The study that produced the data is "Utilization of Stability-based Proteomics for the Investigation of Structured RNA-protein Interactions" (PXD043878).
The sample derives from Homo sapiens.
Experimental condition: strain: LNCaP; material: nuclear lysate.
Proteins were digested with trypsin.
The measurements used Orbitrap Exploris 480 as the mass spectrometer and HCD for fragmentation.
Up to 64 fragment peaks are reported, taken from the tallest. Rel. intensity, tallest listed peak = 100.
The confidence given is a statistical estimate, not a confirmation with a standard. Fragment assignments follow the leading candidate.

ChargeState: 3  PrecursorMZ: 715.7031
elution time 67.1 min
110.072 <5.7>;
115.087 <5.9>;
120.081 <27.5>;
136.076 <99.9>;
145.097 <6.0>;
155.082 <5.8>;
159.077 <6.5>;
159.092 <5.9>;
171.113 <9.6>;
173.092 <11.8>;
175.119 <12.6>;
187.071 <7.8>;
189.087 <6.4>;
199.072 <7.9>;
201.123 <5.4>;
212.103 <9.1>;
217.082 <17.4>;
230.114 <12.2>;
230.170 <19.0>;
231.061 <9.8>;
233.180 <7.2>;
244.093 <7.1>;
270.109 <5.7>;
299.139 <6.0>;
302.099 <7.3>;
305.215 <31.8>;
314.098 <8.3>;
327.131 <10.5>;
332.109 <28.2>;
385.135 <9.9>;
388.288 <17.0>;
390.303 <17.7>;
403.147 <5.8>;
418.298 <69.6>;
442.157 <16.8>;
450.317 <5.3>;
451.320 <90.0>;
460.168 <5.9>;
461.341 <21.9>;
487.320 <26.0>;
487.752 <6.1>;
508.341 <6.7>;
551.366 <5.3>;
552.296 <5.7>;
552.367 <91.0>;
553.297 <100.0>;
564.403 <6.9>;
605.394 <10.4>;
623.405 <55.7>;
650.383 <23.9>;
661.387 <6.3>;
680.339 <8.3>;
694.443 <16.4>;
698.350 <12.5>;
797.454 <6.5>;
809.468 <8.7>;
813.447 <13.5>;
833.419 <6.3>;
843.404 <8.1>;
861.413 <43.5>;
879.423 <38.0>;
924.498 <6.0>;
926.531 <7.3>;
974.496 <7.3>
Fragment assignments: 451.320 = y1; 552.367 = y2; 623.405 = y3; 694.443 = y4; 809.468 = y5; 924.498 = y6; 418.298 = b1; 553.297 = b2; 879.423 = b4; 605.394 = y3-H2O; 698.350 = b3-H2O; 861.413 = b4-H2O; 974.496 = b5-H2O; 390.303 = a1; 145.097 = int. AT-CO; 155.082 = int. AT-H2O; 159.077 = int. DA-CO; 171.113 = int. IG; 173.092 = int. AT; 187.071 = int. DA; 189.087 = int. TD-CO; 199.072 = int. TD-H2O; 212.103 = int. GAT-H2O; 217.082 = int. TD; 230.114 = int. GAT; 231.061 = int. DD; 302.099 = int. DDA; 314.098 = int. TDD-H2O; 332.109 = int. TDD; 403.147 = int. ATDD; 136.076 = immonium Y; 305.215 = tag ion
Peptide matches:
- [+304.2071]-LC[+31.9898]YYIGATDDAATK[+304.2071] (confidence 0.90)
Modified residues: a TMTpro tag on the N-terminus, dioxidation on C2 and a TMTpro tag on K14; Calculated monoisotopic mass: 2144.0957 Da; Error: -3.8 ppm; Intensity explained: 72%; Bonds covered: 9 of 13; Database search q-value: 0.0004; Source protein: Mesencephalic astrocyte-derived neurotrophic factor (MANF, P55145)